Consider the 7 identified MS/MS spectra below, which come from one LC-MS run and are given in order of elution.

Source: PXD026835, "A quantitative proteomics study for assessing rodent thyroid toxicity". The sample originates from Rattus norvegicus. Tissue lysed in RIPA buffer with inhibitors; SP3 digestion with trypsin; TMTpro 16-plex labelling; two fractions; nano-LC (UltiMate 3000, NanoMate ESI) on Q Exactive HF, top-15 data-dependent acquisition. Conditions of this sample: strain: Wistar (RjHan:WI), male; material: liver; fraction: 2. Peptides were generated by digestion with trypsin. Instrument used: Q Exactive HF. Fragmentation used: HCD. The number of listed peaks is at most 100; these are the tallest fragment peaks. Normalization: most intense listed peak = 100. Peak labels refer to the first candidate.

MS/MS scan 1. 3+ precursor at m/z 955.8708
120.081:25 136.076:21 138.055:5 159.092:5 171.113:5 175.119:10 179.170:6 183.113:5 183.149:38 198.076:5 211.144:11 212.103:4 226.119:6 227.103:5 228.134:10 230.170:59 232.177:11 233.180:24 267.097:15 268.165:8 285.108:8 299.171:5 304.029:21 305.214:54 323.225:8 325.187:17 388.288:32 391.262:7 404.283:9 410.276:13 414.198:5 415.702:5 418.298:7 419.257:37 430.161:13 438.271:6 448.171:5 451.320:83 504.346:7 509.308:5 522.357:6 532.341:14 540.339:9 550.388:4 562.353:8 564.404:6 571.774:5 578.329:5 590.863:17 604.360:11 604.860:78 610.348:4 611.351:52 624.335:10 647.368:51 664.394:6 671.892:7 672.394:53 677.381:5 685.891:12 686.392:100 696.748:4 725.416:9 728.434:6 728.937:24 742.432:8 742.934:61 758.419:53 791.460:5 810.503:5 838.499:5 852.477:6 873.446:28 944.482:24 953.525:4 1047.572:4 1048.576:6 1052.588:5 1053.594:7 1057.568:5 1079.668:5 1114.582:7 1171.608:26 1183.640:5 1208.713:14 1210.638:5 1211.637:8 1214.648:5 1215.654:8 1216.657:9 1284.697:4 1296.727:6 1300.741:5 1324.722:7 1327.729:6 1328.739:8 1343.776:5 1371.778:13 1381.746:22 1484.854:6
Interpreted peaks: y(1) = 451.320 | y(2) = 611.351 | y(3) = 758.419 | y(4) = 873.446 | y(5) = 944.482 | y(6) = 1057.568 | y(7) = 1114.582 | y(8) = 1171.608 | y(9) = 1284.697 | y(10) = 1381.746 | b(1) = 419.257 | b(2) = 532.341 | b(3) = 647.368 | b(4) = 1079.668 | b(4)++ = 540.339 | b(5) = 1208.713 | b(5)++ = 604.860 | b(6) = 1371.778 | b(6)++ = 686.392 | b(7) = 1484.854 | b(7)++ = 742.934 | b(8)++ = 791.460 | y(16)-NH3++ = 1215.654 | b(6)-H2O++ = 677.381 | a(1) = 391.262 | a(2) = 504.346 | a(6) = 1343.776 | internal IG = 171.113 | internal LP-CO = 183.149 | internal LP = 211.144 | internal IGG = 228.134 | internal PIG = 268.165 | internal GGLA = 299.171 | internal PIGG = 325.187 | internal PIGGL = 438.271 | internal PIGGLA = 509.308 | internal K[+304.2071]E = 562.353 | internal K[+304.2071]EY = 725.416 | internal K[+304.2071]EYL = 838.499 | imm. F = 120.081 | imm. Y = 136.076 | cleaved tag = 305.214
Top hit: [+304.2071]-NLDK[+304.2071]EYLPIGGLADFC[+57.0215]K[+304.2071]
Estimated confidence: very strong, 99%

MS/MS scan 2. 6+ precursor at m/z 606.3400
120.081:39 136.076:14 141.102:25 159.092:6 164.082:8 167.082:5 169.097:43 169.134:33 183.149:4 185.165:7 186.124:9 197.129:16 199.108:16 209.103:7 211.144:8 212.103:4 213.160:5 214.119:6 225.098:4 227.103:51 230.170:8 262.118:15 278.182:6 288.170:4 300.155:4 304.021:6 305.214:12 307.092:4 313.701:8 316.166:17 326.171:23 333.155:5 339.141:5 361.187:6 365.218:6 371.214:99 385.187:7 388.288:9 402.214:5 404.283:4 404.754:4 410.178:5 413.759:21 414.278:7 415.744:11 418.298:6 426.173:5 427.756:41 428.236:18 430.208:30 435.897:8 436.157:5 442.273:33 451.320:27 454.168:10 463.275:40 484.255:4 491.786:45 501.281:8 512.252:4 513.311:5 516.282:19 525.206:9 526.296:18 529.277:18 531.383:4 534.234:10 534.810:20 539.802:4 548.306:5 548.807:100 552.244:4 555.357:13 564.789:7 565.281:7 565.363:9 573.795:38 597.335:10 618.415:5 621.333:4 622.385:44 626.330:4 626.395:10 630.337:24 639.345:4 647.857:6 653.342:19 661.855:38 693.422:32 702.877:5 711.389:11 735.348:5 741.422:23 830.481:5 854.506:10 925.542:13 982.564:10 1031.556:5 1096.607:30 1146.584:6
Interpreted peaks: y(1) = 451.320 | y(2) = 565.363 | y(3) = 622.385 | y(4) = 693.422 | y(5) = 830.481 | y(5)++ = 415.744 | y(8) = 1031.556 | y(8)++ = 516.282 | b(1) = 442.273 | b(2) = 555.357 | b(2)++ = 278.182 | b(3) = 626.395 | b(3)++ = 313.701 | y(9)-NH3++ = 564.789 | y(10)-NH3++ = 621.333 | y(19)-NH3++ = 1096.607 | a(1) = 414.278 | internal PAF = 316.166 | internal AFN = 333.155 | internal GGSH = 339.141 | internal FNV = 361.187 | internal PVPA = 365.218 | internal PAFN = 430.208 | internal PAFNV = 529.277 | internal PVPAFN = 626.330 | imm. F = 120.081 | cleaved tag = 305.214
Top hit: [+304.2071]-HIAQLAGNSDLILPVPAFNVINGGSHAGNK[+304.2071]
Estimated confidence: strong, 90%

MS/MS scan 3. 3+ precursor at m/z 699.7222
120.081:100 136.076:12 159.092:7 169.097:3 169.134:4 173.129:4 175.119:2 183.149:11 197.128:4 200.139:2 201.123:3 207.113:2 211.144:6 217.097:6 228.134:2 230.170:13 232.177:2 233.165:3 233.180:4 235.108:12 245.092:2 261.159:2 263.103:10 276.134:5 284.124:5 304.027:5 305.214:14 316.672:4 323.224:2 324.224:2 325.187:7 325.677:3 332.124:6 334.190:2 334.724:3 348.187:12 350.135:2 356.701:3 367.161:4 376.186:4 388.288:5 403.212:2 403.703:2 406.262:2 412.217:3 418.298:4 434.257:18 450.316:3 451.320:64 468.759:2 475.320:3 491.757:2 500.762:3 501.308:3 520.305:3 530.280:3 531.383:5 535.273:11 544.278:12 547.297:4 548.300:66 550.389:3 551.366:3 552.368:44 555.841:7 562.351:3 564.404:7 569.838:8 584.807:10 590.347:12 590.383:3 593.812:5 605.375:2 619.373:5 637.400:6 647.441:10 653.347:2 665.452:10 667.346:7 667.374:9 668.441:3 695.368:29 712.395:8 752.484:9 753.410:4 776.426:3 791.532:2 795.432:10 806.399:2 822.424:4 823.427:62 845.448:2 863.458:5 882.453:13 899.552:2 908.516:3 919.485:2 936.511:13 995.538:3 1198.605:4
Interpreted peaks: y(1) = 451.320 | y(2) = 552.368 | y(3) = 665.452 | y(4) = 752.484 | y(5) = 899.552 | b(1) = 434.257 | b(2) = 548.300 | b(3) = 695.368 | b(4) = 823.427 | b(5) = 936.511 | b(7) = 1198.605 | y(3)-H2O = 647.441 | y(3)-H2O++ = 324.224 | b(4)-NH3 = 806.399 | b(5)-NH3 = 919.485 | a(1) = 406.262 | a(2) = 520.305 | a(3) = 667.374 | a(4) = 795.432 | a(5) = 908.516 | internal SL-CO = 173.129 | internal SL = 201.123 | internal FS-CO = 207.113 | internal FS-H2O = 217.097 | internal IF-CO = 233.165 | internal FS = 235.108 | internal IF = 261.159 | internal FD = 263.103 | internal FQ = 276.134 | internal DFS-H2O = 332.124 | internal DFS = 350.135 | internal IFD = 376.186 | imm. F = 120.081 | cleaved tag = 305.214
Top hit: [+304.2071]-ENFQIFDFSLTK[+304.2071]
Estimated confidence: very strong, 99%
Probably co-isolated: [+304.2071]-GIDYEIVPINLIK[+304.2071] (3+, m/z 699.09): b(2) = 475.320 | y(2) = 564.404 | b(3) = 590.347 | b(4) = 753.410 | y(4) = 791.532 | b(5) = 882.453 | b(6) = 995.538

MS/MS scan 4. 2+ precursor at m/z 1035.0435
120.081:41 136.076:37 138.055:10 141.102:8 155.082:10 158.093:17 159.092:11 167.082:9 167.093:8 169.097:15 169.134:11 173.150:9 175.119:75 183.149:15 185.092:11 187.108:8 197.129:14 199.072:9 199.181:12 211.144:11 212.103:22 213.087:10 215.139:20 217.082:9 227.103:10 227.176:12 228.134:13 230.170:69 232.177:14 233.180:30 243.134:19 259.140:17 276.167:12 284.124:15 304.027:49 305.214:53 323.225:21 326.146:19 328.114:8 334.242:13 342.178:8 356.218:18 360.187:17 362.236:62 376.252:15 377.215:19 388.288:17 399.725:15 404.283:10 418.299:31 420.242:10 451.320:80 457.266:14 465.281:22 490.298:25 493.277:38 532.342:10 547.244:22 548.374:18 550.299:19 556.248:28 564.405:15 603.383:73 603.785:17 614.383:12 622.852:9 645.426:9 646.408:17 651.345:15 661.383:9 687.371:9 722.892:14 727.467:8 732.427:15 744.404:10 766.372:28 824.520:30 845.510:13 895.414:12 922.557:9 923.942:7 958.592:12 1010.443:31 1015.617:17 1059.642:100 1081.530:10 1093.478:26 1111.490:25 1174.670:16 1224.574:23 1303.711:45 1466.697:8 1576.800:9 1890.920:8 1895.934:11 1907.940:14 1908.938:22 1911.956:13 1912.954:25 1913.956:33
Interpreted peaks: y(1) = 175.119 | y(2) = 276.167 | y(3) = 377.215 | y(4) = 490.298 | y(5) = 603.383 | y(6) = 732.427 | y(7) = 845.510 | y(8) = 958.592 | y(9) = 1059.642 | y(10) = 1174.670 | y(11) = 1303.711 | y(14) = 1576.800 | b(1) = 362.236 | b(2) = 493.277 | b(3) = 550.299 | b(4) = 651.345 | b(5) = 766.372 | b(6) = 895.414 | b(7) = 1010.443 | b(8) = 1111.490 | b(9) = 1224.574 | b(11) = 1466.697 | y(1)-NH3 = 158.093 | y(2)-NH3 = 259.140 | y(3)-NH3 = 360.187 | b(8)-H2O = 1093.478 | a(1) = 334.242 | a(2) = 465.281 | internal LIE = 356.218 | internal TLIE = 457.266 | cleaved tag = 305.214
Top hit: [+304.2071]-GMGTDEDTLIEILTTR
Estimated confidence: very strong, 99%

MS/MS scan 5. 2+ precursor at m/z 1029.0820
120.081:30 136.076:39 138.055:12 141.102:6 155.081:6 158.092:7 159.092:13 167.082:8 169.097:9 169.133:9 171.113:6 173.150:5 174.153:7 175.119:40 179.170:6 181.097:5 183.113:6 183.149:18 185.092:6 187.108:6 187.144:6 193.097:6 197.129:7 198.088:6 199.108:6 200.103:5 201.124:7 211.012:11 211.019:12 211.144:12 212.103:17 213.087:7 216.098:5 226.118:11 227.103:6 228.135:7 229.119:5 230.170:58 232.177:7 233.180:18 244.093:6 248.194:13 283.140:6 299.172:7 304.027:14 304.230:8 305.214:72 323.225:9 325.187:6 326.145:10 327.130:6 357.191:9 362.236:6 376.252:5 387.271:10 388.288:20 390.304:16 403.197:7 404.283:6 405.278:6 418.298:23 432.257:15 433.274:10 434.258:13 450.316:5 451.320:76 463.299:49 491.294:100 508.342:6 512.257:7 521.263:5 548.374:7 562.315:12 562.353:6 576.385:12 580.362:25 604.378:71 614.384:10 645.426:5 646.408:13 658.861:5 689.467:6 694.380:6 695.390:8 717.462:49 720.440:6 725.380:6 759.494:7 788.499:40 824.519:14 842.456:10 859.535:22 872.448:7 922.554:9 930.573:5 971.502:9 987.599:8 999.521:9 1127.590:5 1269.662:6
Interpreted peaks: y(1) = 451.320 | y(2) = 580.362 | y(3) = 695.390 | y(4) = 842.456 | y(5) = 971.502 | y(7) = 1127.590 | y(9) = 1269.662 | b(1) = 491.294 | b(2) = 604.378 | b(3) = 717.462 | b(4) = 788.499 | b(5) = 859.535 | b(6) = 930.573 | b(7) = 987.599 | y(2)-H2O = 562.353 | a(1) = 463.299 | a(2) = 576.385 | a(3) = 689.467 | internal AAG = 200.103 | internal AGV = 228.135 | internal AAGV = 299.172 | imm. F = 120.081 | imm. W = 159.092 | cleaved tag = 305.214
Top hit: [+304.2071]-WLLAAAGVEFDEK[+304.2071]
Estimated confidence: very strong, 99%

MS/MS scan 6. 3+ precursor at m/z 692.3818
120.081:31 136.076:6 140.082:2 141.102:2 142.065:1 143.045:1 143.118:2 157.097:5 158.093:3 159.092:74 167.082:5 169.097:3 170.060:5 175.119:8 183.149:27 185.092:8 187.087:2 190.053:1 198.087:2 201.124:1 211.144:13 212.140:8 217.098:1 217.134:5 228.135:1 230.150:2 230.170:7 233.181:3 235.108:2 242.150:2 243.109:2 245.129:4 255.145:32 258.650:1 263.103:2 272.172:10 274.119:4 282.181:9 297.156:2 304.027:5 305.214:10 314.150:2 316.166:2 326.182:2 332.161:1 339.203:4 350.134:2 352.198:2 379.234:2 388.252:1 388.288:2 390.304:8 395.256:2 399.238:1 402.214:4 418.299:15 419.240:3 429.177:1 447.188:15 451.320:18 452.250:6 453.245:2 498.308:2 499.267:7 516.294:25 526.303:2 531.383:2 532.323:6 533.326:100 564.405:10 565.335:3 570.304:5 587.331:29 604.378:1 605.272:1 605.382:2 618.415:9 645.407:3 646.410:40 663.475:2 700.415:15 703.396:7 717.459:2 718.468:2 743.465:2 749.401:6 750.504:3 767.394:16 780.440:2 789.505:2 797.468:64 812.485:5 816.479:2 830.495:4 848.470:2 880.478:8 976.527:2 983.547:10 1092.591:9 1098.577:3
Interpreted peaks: y(1) = 175.119 | y(2) = 272.172 | y(3) = 419.240 | y(4) = 516.294 | y(4)++ = 258.650 | y(5) = 587.331 | y(6) = 700.415 | y(7) = 797.468 | y(7)++ = 399.238 | y(8) = 983.547 | y(9) = 1098.577 | b(1) = 418.299 | b(2) = 533.326 | b(3) = 646.410 | b(4) = 743.465 | b(5) = 830.495 | b(7) = 1092.591 | y(1)-NH3 = 158.093 | y(2)-NH3 = 255.145 | y(3)-NH3 = 402.214 | y(4)-NH3 = 499.267 | y(5)-NH3 = 570.304 | y(7)-NH3 = 780.440 | b(5)-H2O = 812.485 | a(1) = 390.304 | a(3) = 618.415 | internal AP-CO = 141.102 | internal PS-CO = 157.097 | internal PS-H2O = 167.082 | internal AP = 169.097 | internal IP-CO = 183.149 | internal PS = 185.092 | internal IP = 211.144 | internal SF-H2O = 217.098 | internal PF-CO = 217.134 | internal SF = 235.108 | internal PF = 245.129 | internal FD = 263.103 | internal PIA = 282.181 | internal PSF-H2O = 314.150 | internal APF = 316.166 | internal PSF = 332.161 | internal SFD = 350.134 | internal PIAP = 379.234 | internal PSFD = 447.188 | internal PIAPF = 526.303 | imm. F = 120.081 | imm. W = 159.092 | cleaved tag = 305.214
Top hit: [+304.2071]-IDIPSFDWPIAPFPR
Estimated confidence: very strong, 99%

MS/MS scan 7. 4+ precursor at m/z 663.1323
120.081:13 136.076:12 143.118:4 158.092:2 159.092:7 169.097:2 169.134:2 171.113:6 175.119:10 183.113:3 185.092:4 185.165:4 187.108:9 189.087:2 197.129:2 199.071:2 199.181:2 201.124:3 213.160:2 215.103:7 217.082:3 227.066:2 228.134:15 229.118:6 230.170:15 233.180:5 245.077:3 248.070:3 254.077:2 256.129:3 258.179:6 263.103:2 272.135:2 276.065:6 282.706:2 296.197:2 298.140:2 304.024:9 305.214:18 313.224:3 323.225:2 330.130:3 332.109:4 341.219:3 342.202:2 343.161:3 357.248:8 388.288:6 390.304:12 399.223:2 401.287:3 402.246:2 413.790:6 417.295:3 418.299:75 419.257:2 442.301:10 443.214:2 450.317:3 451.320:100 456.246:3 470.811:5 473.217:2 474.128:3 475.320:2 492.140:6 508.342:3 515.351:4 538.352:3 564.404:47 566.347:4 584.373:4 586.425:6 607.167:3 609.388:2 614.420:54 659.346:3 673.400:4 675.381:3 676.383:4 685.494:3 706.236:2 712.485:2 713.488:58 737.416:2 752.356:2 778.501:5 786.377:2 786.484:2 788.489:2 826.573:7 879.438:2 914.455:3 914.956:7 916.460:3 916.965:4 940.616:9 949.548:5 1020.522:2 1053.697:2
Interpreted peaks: y(1) = 451.320 | y(2) = 564.404 | y(2)++ = 282.706 | y(4) = 778.501 | b(1) = 418.299 | b(2) = 515.351 | b(3) = 614.420 | b(4) = 713.488 | b(5) = 826.573 | b(7) = 940.616 | b(8) = 1053.697 | a(1) = 390.304 | a(3) = 586.425 | a(4) = 685.494 | internal IG-CO = 143.118 | internal PV-CO = 169.134 | internal IG = 171.113 | internal VI-CO = 185.165 | internal DV-CO = 187.108 | internal SE-CO = 189.087 | internal PV = 197.129 | internal SE-H2O = 199.071 | internal LD-CO = 201.124 | internal VI = 213.160 | internal DV = 215.103 | internal SE = 217.082 | internal ED-H2O = 227.066 | internal IGG = 228.134 | internal LD = 229.118 | internal ED = 245.077 | internal C[+57.0215]S = 248.070 | internal DC[+57.0215] = 276.065 | internal PVV = 296.197 | internal DVD = 330.130 | internal SED = 332.109 | internal IGGL = 341.219 | internal LLD = 342.202 | internal GLLD = 399.223 | internal LDVD = 443.214 | internal DC[+57.0215]SE = 492.140 | cleaved tag = 305.214
Top hit: [+304.2071]-LPVVIGGLLDVDC[+57.0215]SEDVIK[+304.2071]
Estimated confidence: very strong, 99%